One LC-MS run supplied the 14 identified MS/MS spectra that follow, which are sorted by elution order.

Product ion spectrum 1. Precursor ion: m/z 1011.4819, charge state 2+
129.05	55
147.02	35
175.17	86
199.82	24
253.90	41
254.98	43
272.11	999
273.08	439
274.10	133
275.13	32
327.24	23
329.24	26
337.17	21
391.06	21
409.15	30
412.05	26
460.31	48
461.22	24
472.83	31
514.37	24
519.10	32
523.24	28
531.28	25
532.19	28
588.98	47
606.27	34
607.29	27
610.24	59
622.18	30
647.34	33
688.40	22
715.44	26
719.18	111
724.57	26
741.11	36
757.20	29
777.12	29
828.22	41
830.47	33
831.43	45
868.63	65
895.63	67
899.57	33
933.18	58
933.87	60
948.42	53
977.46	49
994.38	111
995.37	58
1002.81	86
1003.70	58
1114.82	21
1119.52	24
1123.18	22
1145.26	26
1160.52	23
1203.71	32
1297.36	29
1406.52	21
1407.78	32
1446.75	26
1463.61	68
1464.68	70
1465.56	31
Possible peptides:
1. MTLNVGGETENNGVSKESR, probability 0.90
Chemical formula: C80H136N26O33S
Intensity explained: 15%
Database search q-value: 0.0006
Protein: Kinesin-like protein KIF14 (KIF14, Q15058)
Ion assignments: 175.17 (y_1); 391.06 (y_3); 460.31 (b_4); 531.28 (a_5); 606.27 (y_5); 688.40 (y_6-17); 895.63 (y_17^2); 1002.81 (precursor-18^2); 1119.52 (y_10); 1203.71 (y_11-17); 1446.75 (y_14-17); 1463.61 (y_14); 1464.68 (y_14+i)

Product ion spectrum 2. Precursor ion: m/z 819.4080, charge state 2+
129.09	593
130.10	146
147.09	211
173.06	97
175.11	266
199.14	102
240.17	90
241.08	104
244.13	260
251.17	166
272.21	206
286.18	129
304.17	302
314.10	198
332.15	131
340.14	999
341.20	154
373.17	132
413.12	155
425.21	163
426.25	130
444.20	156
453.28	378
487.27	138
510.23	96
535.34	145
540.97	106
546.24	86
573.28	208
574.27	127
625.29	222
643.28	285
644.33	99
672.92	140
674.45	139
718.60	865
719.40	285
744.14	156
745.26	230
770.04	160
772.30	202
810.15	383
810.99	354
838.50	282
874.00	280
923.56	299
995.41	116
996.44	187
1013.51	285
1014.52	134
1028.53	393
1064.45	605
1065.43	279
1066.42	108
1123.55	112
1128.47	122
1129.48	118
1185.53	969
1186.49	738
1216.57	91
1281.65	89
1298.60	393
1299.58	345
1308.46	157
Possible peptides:
1. VCHLGDQLEGVNTPR, probability 0.90
Protein: Exocyst complex component 5 (EXOC5, O00471)
Ion assignments: 175.11 (y_1 or a_2); 272.21 (y_2); 340.14 (b_3); 373.17 (y_3); 425.21 (a_4); 453.28 (b_4); 487.27 (y_4); 510.23 (b_5); 625.29 (b_6); 643.28 (y_6); 644.33 (y_6+i); 718.60 (y_13^2); 770.04 (y_14^2); 772.30 (y_7); 810.15 (precursor-18^2); 995.41 (b_9); 1013.51 (y_9); 1014.52 (y_9+i); 1123.55 (a_11); 1128.47 (y_10); 1185.53 (y_11); 1186.49 (y_11+i); 1281.65 (y_12-17); 1298.60 (y_12); 1299.58 (y_12+i)

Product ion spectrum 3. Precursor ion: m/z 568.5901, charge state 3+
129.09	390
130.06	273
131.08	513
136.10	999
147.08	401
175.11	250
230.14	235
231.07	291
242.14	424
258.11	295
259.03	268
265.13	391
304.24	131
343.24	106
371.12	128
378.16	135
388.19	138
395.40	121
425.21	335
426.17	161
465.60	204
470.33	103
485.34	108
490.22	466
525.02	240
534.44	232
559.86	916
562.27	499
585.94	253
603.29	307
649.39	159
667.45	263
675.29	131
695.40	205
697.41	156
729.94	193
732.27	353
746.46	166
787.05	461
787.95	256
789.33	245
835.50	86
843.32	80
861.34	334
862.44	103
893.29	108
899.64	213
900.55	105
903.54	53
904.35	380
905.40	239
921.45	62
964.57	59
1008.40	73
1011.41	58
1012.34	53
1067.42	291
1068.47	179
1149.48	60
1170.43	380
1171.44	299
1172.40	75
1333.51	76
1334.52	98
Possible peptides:
1. IQEYCYDNIHFMK, probability 0.90
Protein: eIF5-mimic protein 2 (BZW1, Q7L1Q6)
Ion assignments: 129.09 (y_1-18); 136.10 (Imm-Y); 147.08 (y_1); 242.14 (b_2); 343.24 (a_3); 371.12 (b_3); 395.40 (y_6^2); 425.21 (y_3); 534.44 (y_8^2); 562.27 (y_4); 585.94 (y_9^2); 667.45 (y_10^2); 675.29 (y_5); 732.27 (y_11^2); 789.33 (y_6); 904.35 (y_7); 905.40 (y_7+i); 1011.41 (b_8-18); 1067.42 (y_8); 1068.47 (y_8+i); 1170.43 (y_9); 1171.44 (y_9+i); 1333.51 (y_10)

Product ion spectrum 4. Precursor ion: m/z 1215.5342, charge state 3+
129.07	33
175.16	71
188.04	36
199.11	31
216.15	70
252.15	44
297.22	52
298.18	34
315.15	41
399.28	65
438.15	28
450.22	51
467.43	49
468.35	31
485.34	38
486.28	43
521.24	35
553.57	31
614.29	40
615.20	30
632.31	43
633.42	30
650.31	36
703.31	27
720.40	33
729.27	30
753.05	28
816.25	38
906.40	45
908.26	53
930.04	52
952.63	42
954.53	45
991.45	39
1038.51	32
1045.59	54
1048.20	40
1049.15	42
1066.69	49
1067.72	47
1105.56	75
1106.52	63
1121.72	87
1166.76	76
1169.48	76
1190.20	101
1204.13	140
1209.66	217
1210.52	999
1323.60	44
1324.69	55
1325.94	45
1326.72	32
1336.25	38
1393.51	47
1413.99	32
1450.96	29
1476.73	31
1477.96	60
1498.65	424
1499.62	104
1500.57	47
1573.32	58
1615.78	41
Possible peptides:
1. QSVTSFPDADAFHHQVHDDDLLSSSEEECKDR, probability 0.90
Protein: Emerin (EMD, P50402)
Ion assignments: 175.16 (y_1); 188.04 (a_2); 199.11 (b_2-17); 216.15 (b_2); 297.22 (b_3-18); 315.15 (b_3); 399.28 (b_4-17); 485.34 (b_5-18); 486.28 (b_5-17); 521.24 (y_4); 908.26 (y_7); 1121.72 (y_19^2); 1169.48 (y_10); 1190.20 (y_20^2); 1209.66 (precursor-18^3)

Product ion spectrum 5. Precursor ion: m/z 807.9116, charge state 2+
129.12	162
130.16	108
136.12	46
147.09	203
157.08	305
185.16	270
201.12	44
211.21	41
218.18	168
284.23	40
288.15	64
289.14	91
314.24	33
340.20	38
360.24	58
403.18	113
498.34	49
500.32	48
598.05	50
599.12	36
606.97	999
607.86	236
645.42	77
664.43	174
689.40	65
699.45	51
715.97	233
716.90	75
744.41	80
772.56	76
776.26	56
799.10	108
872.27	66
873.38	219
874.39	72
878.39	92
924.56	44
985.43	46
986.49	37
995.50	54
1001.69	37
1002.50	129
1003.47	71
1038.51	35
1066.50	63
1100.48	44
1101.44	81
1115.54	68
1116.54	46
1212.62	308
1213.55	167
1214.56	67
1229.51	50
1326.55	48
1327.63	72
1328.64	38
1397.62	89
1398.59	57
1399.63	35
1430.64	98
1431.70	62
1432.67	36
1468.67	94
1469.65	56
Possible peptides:
1. ALCDPLEEVREAAAK, probability 0.90
Protein: Stalled ribosome sensor GCN1 (GCN1, Q92616)
Ion assignments: 129.12 (y_1-18); 147.09 (y_1); 157.08 (a_2); 185.16 (b_2); 201.12 (y_2-17); 218.18 (y_2); 288.15 (b_3); 289.14 (y_3); 360.24 (y_4); 403.18 (b_4); 500.32 (b_5); 606.97 (y_11^2); 645.42 (y_6); 664.43 (y_12^2); 715.97 (y_13^2); 744.41 (y_7); 772.56 (y_14^2); 799.10 (precursor-18^2); 873.38 (y_8); 874.39 (y_8+i); 985.43 (y_9-17); 986.49 (y_9-17+i); 1002.50 (y_9); 1003.47 (y_9+i); 1115.54 (y_10); 1116.54 (y_10+i); 1212.62 (y_11); 1213.55 (y_11+i); 1326.55 (b_12); 1327.63 (y_12); 1328.64 (y_12+i); 1397.62 (b_13); 1398.59 (b_13+i); 1430.64 (y_13); 1431.70 (y_13+i); 1468.67 (b_14); 1469.65 (b_14+i)

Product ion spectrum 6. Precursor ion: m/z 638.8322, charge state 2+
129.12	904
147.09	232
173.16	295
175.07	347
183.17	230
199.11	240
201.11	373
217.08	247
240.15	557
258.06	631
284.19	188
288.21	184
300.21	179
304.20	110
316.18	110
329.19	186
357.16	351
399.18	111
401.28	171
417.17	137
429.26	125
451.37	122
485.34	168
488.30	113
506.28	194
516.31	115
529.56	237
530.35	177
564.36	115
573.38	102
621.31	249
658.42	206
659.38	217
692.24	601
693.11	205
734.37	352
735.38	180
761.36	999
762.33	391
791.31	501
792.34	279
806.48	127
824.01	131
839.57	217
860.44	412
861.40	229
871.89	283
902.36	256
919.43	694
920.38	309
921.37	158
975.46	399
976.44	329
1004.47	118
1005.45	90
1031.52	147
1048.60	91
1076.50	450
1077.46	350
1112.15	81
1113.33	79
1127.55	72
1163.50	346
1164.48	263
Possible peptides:
1. LSTDVCEQILR, probability 0.90
Protein: F-actin-uncapping protein LRRC16A (CARMIL1, Q5VZK9)
Ion assignments: 173.16 (a_2); 175.07 (y_1); 183.17 (b_2-18); 201.11 (b_2); 284.19 (b_3-18); 288.21 (y_2); 399.18 (b_4-18); 401.28 (y_3); 417.17 (b_4); 488.30 (y_8^2 or a_5); 516.31 (b_5); 658.42 (y_5); 761.36 (y_6); 762.33 (y_6+i); 860.44 (y_7); 861.40 (y_7+i); 975.46 (y_8); 1076.50 (y_9); 1077.46 (y_9+i); 1163.50 (y_10); 1164.48 (y_10+i)

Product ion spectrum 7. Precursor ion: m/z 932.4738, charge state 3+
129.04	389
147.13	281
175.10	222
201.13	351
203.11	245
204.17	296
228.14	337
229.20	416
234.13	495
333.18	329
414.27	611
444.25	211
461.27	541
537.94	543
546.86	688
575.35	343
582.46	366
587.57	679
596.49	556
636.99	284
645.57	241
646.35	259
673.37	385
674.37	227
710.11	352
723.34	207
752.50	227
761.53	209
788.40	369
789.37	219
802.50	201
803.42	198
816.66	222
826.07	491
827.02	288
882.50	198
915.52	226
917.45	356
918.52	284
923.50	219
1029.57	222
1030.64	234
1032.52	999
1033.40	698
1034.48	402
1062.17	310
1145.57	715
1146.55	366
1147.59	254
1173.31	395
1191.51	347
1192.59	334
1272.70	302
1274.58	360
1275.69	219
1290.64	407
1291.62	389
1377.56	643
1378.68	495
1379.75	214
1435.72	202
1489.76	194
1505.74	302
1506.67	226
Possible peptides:
1. EVVKHPSVESVVQCEIDEDVIQVSK, probability 0.90
Protein: Spermidine synthase (SRM, P19623)
Ion assignments: 129.04 (y_1-18); 147.13 (y_1); 201.13 (a_2); 234.13 (y_2); 333.18 (y_3); 444.25 (y_4-17); 461.27 (y_4); 546.86 (b_10^2); 596.49 (b_11^2); 636.99 (b_12-18^2); 646.35 (b_12^2); 673.37 (y_6); 710.11 (b_13^2); 752.50 (b_14-18^2); 761.53 (b_14^2); 788.40 (y_7); 789.37 (y_7+i); 826.07 (b_15^2); 882.50 (b_16^2); 917.45 (y_8); 1032.52 (y_9); 1033.40 (y_9+i); 1062.17 (b_19^2); 1145.57 (y_10); 1146.55 (y_10+i); 1191.51 (b_11); 1272.70 (b_23-18^2 or b_12-18); 1274.58 (y_11); 1275.69 (y_11+i); 1290.64 (b_12); 1291.62 (b_12+i); 1377.56 (y_12); 1378.68 (y_12+i); 1505.74 (y_13); 1506.67 (y_13+i)

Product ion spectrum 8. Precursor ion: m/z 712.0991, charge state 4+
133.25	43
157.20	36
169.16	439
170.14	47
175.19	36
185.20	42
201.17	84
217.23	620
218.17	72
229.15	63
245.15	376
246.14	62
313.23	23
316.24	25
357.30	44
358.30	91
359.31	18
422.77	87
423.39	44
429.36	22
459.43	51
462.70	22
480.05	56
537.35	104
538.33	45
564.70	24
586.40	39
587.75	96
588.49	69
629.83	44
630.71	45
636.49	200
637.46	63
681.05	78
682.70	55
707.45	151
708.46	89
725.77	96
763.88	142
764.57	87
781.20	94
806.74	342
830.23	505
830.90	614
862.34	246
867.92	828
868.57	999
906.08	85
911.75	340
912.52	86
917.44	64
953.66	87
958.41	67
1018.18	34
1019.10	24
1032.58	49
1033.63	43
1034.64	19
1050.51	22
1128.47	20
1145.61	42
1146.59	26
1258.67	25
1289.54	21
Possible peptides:
1. LMLAQDEERQASLADCLNHAVGFASR, probability 0.90
Protein: Exportin-T (XPOT, O43592)
Ion assignments: 157.20 (y_1-18); 175.19 (y_1); 217.23 (a_2); 245.15 (b_2); 316.24 (y_3-17); 358.30 (b_3); 359.31 (b_3+i); 422.77 (y_8^2); 429.36 (b_4); 537.35 (y_5); 538.33 (y_5+i); 587.75 (y_17^3 or y_11^2); 636.49 (y_6); 637.46 (y_6+i); 681.05 (y_13^2); 707.45 (y_7); 708.46 (y_7+i); 725.77 (y_20^3); 763.88 (y_21^3); 781.20 (y_15^2); 806.74 (y_22^3); 830.23 (y_23^3); 867.92 (y_24^3); 911.75 (y_25^3); 1289.54 (y_12)

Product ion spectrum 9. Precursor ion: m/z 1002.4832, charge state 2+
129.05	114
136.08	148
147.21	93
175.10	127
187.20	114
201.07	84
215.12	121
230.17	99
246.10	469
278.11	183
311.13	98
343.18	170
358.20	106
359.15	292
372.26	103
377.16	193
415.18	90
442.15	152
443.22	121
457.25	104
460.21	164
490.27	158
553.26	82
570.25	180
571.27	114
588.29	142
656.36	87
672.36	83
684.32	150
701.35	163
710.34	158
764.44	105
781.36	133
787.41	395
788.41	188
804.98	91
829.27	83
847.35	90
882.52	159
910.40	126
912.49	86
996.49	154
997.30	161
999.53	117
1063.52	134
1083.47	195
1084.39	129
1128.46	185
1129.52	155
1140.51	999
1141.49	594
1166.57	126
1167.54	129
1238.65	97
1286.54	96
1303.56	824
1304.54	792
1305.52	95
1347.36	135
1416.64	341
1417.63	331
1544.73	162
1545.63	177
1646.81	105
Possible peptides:
1. MNLTQLYGSNTAGYIVCR, probability 0.90
Protein: Nuclear pore complex protein Nup160 (NUP160, Q12769)
Ion assignments: 136.08 (Imm-Y); 175.10 (y_1); 246.10 (b_2); 278.11 (y_2); 359.15 (b_3); 377.16 (y_3); 442.15 (b_4-18); 460.21 (b_4); 490.27 (y_4); 570.25 (b_5-18); 588.29 (b_5); 684.32 (b_6-17); 701.35 (b_6); 710.34 (y_6); 781.36 (y_7); 847.35 (b_7-17); 882.52 (y_8); 996.49 (y_9); 1083.47 (y_10); 1084.39 (y_10+i); 1140.51 (y_11); 1141.49 (y_11+i); 1286.54 (y_12-17); 1303.56 (y_12); 1304.54 (y_12+i); 1416.64 (y_13); 1417.63 (y_13+i); 1544.73 (y_14); 1545.63 (y_14+i)

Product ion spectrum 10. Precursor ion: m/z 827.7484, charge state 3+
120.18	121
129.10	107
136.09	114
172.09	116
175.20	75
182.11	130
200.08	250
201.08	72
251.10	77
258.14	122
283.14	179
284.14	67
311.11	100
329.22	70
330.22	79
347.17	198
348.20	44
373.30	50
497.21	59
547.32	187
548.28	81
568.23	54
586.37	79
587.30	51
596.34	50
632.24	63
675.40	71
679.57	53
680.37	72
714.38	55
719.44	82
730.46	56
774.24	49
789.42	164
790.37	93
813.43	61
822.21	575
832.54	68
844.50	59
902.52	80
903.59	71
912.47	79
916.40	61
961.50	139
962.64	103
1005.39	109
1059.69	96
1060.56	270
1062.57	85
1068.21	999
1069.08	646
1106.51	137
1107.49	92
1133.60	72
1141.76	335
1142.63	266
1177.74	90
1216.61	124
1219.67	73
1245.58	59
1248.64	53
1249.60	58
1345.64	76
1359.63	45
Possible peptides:
1. QAFPNTNRWFLTCINQPQFR, probability 0.90
Protein: Elongation factor 1-gamma (EEF1G, P26641)
Ion assignments: 120.18 (Imm-F); 172.09 (a_2); 175.20 (y_1); 182.11 (b_2-18); 200.08 (b_2); 329.22 (b_3-18); 347.17 (b_3); 547.32 (y_4); 548.28 (y_4+i); 632.24 (b_10^2); 675.40 (y_5); 789.42 (y_6); 902.52 (y_7); 1005.39 (y_8); 1068.21 (y_17^2); 1106.51 (y_9); 1107.49 (y_9+i); 1141.76 (y_18^2); 1219.67 (y_10); 1245.58 (b_10-17)

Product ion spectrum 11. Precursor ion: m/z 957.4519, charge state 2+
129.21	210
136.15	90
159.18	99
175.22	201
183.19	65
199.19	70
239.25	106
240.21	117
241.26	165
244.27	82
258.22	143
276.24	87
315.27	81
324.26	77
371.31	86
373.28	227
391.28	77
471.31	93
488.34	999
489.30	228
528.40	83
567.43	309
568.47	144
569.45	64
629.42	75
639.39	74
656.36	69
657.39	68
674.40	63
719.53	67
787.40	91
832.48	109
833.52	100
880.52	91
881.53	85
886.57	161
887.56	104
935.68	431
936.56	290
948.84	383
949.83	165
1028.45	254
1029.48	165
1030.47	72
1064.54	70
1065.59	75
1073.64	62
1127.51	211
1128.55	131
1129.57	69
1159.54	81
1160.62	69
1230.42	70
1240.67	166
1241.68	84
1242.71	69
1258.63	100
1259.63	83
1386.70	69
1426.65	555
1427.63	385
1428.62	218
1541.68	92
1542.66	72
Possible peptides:
1. TRDDWLVSWVQSYCR, probability 0.90
Protein: DNA-dependent protein kinase catalytic subunit (PRKDC, P78527)
Ion assignments: 136.15 (Imm-Y); 159.18 (Imm-W); 175.22 (y_1); 240.21 (b_2-18); 241.26 (b_2-17); 258.22 (b_2); 373.28 (b_3); 471.31 (b_4-17 or y_7^2); 488.34 (b_4); 489.30 (b_4+i); 528.40 (y_4); 639.39 (y_5-17); 674.40 (b_5); 787.40 (b_6); 886.57 (b_7); 887.56 (b_7+i); 948.84 (precursor-18^2); 1028.45 (y_8); 1029.48 (y_8+i); 1127.51 (y_9); 1128.55 (y_9+i); 1159.54 (b_9); 1160.62 (b_9+i); 1240.67 (y_10 or b_10-18); 1258.63 (b_10); 1259.63 (b_10+i); 1386.70 (b_11); 1426.65 (y_11); 1427.63 (y_11+i); 1541.68 (y_12); 1542.66 (y_12+i)

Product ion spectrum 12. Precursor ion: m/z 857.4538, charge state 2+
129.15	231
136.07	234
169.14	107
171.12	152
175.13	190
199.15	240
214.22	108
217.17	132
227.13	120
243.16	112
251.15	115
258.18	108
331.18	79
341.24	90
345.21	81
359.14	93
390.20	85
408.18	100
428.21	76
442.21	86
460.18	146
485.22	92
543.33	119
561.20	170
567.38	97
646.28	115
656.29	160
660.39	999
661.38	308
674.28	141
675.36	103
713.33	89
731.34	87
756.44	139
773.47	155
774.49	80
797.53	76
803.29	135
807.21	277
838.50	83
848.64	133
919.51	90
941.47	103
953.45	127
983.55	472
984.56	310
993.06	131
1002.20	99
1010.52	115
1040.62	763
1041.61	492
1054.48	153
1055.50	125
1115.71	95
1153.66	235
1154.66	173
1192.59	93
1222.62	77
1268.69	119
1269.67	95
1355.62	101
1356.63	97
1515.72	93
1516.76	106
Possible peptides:
1. TPGCSDLGPLIPQFLR, probability 0.90
Protein: Integrator complex assembly factor BRAT1 (BRAT1, Q6PJG6)
Ion assignments: 171.12 (a_2); 175.13 (y_1); 199.15 (b_2); 331.18 (a_4); 359.14 (b_4); 428.21 (b_5-18); 561.20 (b_6); 646.28 (a_7); 656.29 (b_7-18); 660.39 (y_5); 661.38 (y_5+i); 674.28 (b_7); 713.33 (b_8-18); 731.34 (b_8); 756.44 (y_6-17); 773.47 (y_6); 774.49 (y_6+i); 807.21 (y_15^2); 848.64 (precursor-18^2); 941.47 (b_10); 983.55 (y_8); 984.56 (y_8+i); 1040.62 (y_9); 1041.61 (y_9+i); 1054.48 (b_11); 1055.50 (b_11+i); 1153.66 (y_10); 1154.66 (y_10+i); 1268.69 (y_11); 1269.67 (y_11+i); 1355.62 (y_12); 1356.63 (y_12+i); 1515.72 (y_14); 1516.76 (y_14+i)

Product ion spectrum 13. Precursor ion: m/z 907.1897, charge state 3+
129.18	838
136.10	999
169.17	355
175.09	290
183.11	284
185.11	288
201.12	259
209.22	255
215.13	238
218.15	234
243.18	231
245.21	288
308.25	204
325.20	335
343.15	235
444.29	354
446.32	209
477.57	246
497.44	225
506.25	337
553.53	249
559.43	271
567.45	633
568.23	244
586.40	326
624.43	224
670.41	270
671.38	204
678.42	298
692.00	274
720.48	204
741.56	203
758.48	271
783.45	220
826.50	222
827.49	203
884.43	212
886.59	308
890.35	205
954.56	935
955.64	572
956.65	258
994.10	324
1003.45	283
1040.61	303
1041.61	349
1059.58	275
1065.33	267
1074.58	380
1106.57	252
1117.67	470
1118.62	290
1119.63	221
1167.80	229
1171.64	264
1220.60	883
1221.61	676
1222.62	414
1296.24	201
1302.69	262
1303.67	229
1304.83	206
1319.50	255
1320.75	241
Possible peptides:
1. KITYPLGLATLGATVCYPVQSVIIAK, probability 0.90
Protein: MICOS complex subunit MIC27 (APOOL, Q6UXV4)
Ion assignments: 136.10 (Imm-Y); 201.12 (y_2-17); 218.15 (y_2); 325.20 (b_3-18); 343.15 (b_3); 444.29 (y_4); 506.25 (b_4); 559.43 (y_10^2); 586.40 (b_11^2); 692.00 (b_14-18^2); 758.48 (y_7); 886.59 (b_8); 954.56 (y_9); 955.64 (y_9+i); 1040.61 (b_10-18); 1041.61 (b_10-17); 1059.58 (y_21^2); 1117.67 (y_10); 1118.62 (y_10+i); 1171.64 (b_11); 1220.60 (y_11); 1221.61 (y_11+i); 1296.24 (y_25^2); 1302.69 (y_12-17); 1303.67 (y_12-17+i)

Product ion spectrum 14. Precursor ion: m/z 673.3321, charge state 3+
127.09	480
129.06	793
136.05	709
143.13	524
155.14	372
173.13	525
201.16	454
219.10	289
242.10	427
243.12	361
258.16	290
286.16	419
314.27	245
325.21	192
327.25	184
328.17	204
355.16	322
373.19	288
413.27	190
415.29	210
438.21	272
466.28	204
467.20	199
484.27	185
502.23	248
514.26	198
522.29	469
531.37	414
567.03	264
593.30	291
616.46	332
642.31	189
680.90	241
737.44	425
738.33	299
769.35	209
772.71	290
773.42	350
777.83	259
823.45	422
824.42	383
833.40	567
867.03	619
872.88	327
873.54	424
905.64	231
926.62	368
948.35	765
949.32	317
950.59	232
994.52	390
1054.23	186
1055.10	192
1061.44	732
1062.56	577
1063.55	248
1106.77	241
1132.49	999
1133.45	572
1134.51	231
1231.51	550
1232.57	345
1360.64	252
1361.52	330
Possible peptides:
1. GDLSTALEVAIDCYEKYK, probability 0.90
Protein: Leucine-rich PPR motif-containing protein, mitochondrial (LRPPRC, P42704)
Ion assignments: 129.06 (y_1-18); 136.05 (Imm-Y); 173.13 (b_2); 258.16 (a_3); 286.16 (b_3); 355.16 (b_4-18); 373.19 (b_4); 438.21 (y_3); 531.37 (y_8^2); 567.03 (y_9^2 or y_4); 593.30 (b_12^2); 616.46 (y_10^2); 680.90 (y_11^2); 737.44 (y_12^2); 769.35 (b_8-18); 772.71 (y_13^2); 823.45 (y_14^2); 833.40 (y_6); 867.03 (y_15^2); 948.35 (y_7); 949.32 (y_7+i); 1061.44 (y_8); 1062.56 (y_8+i); 1132.49 (y_9); 1133.45 (y_9+i); 1231.51 (y_10); 1232.57 (y_10+i); 1360.64 (y_11)

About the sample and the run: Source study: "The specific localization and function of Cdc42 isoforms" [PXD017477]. Sample from Homo sapiens. The study asks whether the two splice isoforms of CDC42, the ubiquitous (CDC42u) and the brain isoform (CDC42b), bind different partners. GFP-tagged constitutively active forms of each isoform, and a GFP-only control, were expressed in HEK cells and pulled down with GFP-Trap beads. Co-precipitated proteins were identified by LC-MS/MS with 4 replicates per condition. For digestion, trypsin was used. Which instrument and fragmentation? Orbitrap Fusion and HCD. Fragment m/z values are accurate only to about 0.5.